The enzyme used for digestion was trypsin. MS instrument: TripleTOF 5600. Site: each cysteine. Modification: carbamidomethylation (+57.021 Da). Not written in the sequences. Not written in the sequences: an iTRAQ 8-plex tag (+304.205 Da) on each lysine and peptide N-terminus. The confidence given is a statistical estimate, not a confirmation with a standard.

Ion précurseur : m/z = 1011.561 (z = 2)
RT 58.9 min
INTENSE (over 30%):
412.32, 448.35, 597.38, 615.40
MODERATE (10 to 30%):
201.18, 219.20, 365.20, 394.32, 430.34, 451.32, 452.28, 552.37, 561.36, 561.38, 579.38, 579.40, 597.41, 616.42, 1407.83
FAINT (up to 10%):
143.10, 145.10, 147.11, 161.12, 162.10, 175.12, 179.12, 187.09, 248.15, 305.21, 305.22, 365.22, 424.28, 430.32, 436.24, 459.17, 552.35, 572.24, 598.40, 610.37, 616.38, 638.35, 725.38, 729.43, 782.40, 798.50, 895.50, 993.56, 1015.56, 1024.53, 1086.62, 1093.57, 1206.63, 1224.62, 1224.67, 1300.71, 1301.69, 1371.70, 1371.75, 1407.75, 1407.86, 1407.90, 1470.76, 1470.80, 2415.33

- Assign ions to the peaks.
  451.32 [y1 +K], 552.37 [y2 +T], 798.50 [y4 +FV], 452.28 [b1 +F], 638.35 [b2 +W], 725.38 [b3 +S], 895.50 [b5 +GI], 1024.53 [b6 +E], 1224.67 [b8 +SL], 1371.75 [b9 +F], 1470.80 [b10 +V], 1093.57 [b7-H2O], 1206.63 [b8-H2O], 424.28 [a1], 610.37 [a2], 305.21 [tag ion]

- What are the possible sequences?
  FWSGIESLFVTK (firm)

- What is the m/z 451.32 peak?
  m/z 451.32 is y1: the last residue (K), charge 1+.

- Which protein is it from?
  Protein SIEVE ELEMENT OCCLUSION B (DS421_19g660000, A0A6B9V9X0), residues 535 to 546 (shared; other genes: 1).

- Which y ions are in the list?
  y1, y2 and y4.

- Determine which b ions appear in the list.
  b1, b2, b3, b5, b6, b8, b9 and b10.